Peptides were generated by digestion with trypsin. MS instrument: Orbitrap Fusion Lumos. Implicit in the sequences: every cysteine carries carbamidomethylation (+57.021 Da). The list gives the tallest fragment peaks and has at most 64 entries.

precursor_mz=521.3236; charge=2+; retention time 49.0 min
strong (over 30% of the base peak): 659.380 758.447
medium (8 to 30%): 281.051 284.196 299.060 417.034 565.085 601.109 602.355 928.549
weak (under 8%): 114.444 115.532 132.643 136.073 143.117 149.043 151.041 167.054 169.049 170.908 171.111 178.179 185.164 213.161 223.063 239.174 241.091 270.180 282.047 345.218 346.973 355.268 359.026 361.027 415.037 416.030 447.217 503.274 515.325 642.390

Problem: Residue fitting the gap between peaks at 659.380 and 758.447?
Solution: The gap comes to 99.067. The residue that fits is valine (V), residue mass 99.068.

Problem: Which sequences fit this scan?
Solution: IGIVGSGLIGR
Probability: 0.99

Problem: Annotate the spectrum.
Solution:
y3: 345.218
y5: 515.325
y6: 602.355
y7: 659.380
y8: 758.447
y10: 928.549
b2: 171.111
b3: 284.196
a2: 143.117
GIV internal: 270.180

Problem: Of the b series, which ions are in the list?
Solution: b2 and b3.